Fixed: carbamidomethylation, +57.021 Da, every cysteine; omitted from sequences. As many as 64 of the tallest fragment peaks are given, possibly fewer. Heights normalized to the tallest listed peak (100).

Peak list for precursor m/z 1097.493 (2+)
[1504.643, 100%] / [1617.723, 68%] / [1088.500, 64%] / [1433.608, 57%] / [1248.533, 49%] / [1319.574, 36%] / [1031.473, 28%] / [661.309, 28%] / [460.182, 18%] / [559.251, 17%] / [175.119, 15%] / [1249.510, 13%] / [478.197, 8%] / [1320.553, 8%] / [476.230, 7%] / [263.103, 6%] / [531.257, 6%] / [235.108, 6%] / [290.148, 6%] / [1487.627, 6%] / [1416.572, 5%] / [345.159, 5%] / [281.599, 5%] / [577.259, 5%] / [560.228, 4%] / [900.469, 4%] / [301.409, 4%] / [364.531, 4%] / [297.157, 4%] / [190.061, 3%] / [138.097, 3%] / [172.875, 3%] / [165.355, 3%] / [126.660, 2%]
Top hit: DFGGTVLANACGPCIGQWDR
Estimated probability: 99%
Formula: C93H140N28O30S2; Calculated monoisotopic mass: 2192.9732 Da; From protein: Aconitate hydratase, mitochondrial (LOC113494725, A0A7E5VL02); Taxon: Trichoplusia ni; Precursor neutral mass: 2192.971 Da; Order taken from the database: D1-F2, G3-T5, P13-I15, G16-Q17
Peak assignments: y13 at 1504.643, y14 at 1617.723, y9 at 1088.500, y12 at 1433.608, y10 at 1248.533, y11 at 1319.574, y8 at 1031.473, y5 at 661.309, b5-H2O at 460.182, b6-H2O at 559.251, y1 at 175.119, b5 at 478.197, y3 at 476.230, b2 at 263.103, a2 at 235.108, y2 at 290.148, y13-NH3 at 1487.627, y12-NH3 at 1416.572, b6 at 577.259

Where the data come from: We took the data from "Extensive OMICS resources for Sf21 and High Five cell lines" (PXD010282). Organisms in this study: Spodoptera frugiperda and Trichoplusia ni. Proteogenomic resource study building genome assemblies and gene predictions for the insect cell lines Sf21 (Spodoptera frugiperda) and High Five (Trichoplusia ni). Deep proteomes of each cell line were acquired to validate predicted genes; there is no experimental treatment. Digested with trypsin. Fragment m/z values are singly charged equivalents where a charge could be assigned, and as recorded otherwise.